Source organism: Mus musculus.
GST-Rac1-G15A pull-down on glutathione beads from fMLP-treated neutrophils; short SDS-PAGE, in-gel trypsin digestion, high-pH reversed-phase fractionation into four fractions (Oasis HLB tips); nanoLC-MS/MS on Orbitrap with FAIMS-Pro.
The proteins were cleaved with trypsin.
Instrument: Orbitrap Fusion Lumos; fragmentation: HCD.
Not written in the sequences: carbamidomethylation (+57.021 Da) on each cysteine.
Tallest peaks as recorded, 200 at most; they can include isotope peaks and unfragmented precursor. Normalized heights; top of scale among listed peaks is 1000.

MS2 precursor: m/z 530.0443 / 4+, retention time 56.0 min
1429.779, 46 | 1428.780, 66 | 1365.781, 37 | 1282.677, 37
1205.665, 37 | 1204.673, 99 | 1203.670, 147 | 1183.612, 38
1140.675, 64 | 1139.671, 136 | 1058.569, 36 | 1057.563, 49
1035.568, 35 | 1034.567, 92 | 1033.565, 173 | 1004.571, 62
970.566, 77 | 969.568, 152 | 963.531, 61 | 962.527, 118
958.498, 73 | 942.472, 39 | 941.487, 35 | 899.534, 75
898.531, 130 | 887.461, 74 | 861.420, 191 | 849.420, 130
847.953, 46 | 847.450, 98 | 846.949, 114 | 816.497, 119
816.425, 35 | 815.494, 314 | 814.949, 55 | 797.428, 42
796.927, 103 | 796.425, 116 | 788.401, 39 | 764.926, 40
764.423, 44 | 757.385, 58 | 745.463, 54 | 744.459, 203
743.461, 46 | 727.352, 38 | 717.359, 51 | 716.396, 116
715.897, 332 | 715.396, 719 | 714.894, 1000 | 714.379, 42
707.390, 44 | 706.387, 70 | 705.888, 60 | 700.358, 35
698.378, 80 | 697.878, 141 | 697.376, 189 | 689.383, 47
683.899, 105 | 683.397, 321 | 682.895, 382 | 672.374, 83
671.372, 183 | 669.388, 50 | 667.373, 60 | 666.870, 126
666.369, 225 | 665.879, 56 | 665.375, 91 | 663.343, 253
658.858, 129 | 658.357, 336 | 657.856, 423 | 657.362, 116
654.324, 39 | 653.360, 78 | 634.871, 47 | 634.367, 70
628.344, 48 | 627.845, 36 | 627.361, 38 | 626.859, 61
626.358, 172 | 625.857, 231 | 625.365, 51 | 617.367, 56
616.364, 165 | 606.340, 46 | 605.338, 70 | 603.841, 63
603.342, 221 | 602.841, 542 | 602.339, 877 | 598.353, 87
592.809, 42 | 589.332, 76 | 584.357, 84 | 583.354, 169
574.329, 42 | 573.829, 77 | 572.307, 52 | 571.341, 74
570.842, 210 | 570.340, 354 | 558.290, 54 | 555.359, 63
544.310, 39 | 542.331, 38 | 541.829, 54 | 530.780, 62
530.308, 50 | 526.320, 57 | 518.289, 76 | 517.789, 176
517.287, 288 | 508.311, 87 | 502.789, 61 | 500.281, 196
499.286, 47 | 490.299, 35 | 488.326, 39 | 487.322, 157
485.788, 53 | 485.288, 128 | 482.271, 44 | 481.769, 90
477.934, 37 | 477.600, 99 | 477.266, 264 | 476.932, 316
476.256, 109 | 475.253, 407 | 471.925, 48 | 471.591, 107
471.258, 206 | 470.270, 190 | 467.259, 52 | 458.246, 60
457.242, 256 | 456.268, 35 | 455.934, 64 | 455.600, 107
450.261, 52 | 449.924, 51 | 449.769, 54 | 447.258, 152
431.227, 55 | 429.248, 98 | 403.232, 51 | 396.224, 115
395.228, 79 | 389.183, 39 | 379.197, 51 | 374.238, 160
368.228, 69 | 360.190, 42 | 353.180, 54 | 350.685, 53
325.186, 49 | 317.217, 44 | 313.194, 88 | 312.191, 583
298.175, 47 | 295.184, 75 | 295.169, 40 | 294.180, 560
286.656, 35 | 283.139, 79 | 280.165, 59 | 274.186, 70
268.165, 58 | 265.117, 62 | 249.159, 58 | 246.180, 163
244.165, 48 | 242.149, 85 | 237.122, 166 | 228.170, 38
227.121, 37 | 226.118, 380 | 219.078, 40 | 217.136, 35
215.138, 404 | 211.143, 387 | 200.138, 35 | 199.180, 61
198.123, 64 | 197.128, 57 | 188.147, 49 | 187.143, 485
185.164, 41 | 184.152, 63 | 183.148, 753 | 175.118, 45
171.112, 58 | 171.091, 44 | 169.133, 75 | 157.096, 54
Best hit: LTPITYPQGLAM(+15.99)AKEIGAVK
ID confidence: 0.99
Not ruled out: none
Modifications: oxidation on M12; Formula: C96H161N23O28S; Calculated monoisotopic mass: 2116.1602 Da; Matched intensity: 74%; Bonds covered: 17 of 19; Precursor neutral mass: 2116.148 Da
Assigned peaks: 246.18 y2; 317.22 y3; 374.24 y4; 487.32 y5; 244.17 y5(2+); 616.36 y6; 744.46 y7; 815.49 y8; 962.53 y9; 481.77 y9(2+); 1033.57 y10; 517.29 y10(2+); 573.83 y11(2+); 1203.67 y12; 602.34 y12(2+); 666.37 y13(2+); 1428.78 y14; 714.89 y14(2+); 476.93 y14(3+); 796.43 y15(2+); 846.95 y16(2+); 215.14 b2; 312.19 b3; 526.32 b5; 689.38 b6; 228.17 y2-H2O; 598.35 y6-H2O; 898.53 y9-CH4SO; 449.77 y9-CH4SO(2+); 969.57 y10-CH4SO; 485.29 y10-CH4SO(2+); 541.83 y11-CH4SO(2+); 1139.67 y12-CH4SO; 570.34 y12-CH4SO(2+); 634.37 y13-CH4SO(2+); 657.36 y13-H2O(2+); 657.86 y13-NH3(2+); 682.90 y14-CH4SO(2+); 705.89 y14-H2O(2+); 706.39 y14-NH3(2+); 764.42 y15-CH4SO(2+); 814.95 y16-CH4SO(2+); 197.13 b2-H2O; 294.18 b3-H2O; 508.31 b5-H2O; 671.37 b6-H2O; 187.14 a2; 171.11 internal-GL; 183.15 internal-PI-CO; 198.12 internal-PQ-CO; 200.14 internal-AK; 211.14 internal-PI; 219.08 internal-AM(+15.99); 226.12 internal-PQ; 237.12 internal-TY-CO; 242.15 internal-GLA; 265.12 internal-TY; 283.14 internal-PQG; 389.18 internal-YPQ; 396.22 internal-PQGL; 467.26 internal-PQGLA; 475.25 internal-PITY; 572.31 internal-PITYP; 184.15 internal-PI-CO+i; 188.15 a2+i; 227.12 internal-PQ+i; 295.18 b3-H2O+i; 313.19 b3+i; 476.26 internal-PITY+i; 477.27 y14(3+)+i; 477.60 y14(3+)+2i; 477.93 y14(3+)+3i; 482.27 y9(2+)+i; 485.79 y10-CH4SO(2+)+i; 488.33 y5+i; 517.79 y10(2+)+i; 518.29 y10(2+)+2i; 542.33 y11-CH4SO(2+)+i; 570.84 y12-CH4SO(2+)+i; 571.34 y12-CH4SO(2+)+2i; 574.33 y11(2+)+i; 602.84 y12(2+)+i; 603.34 y12(2+)+2i; 603.84 y12(2+)+3i; 617.37 y6+i; 634.87 y13-CH4SO(2+)+i; 658.36 y13-NH3(2+)+i; 658.86 y13-NH3(2+)+2i; 666.87 y13(2+)+i; 667.37 y13(2+)+2i; 672.37 b6-H2O+i; 683.40 y14-CH4SO(2+)+i; 683.90 y14-CH4SO(2+)+2i; 715.40 y14(2+)+i; 715.90 y14(2+)+2i; 716.40 y14(2+)+3i; 745.46 y7+i; 764.93 y15-CH4SO(2+)+i; 796.93 y15(2+)+i; 797.43 y15(2+)+2i; 816.50 y8+i; 847.45 y16(2+)+i; 847.95 y16(2+)+2i; 899.53 y9-CH4SO+i; 963.53 y9+i; 970.57 y10-CH4SO+i; 1034.57 y10+i; 1035.57 y10+2i; 1140.68 y12-CH4SO+i; 1204.67 y12+i; 1429.78 y14+i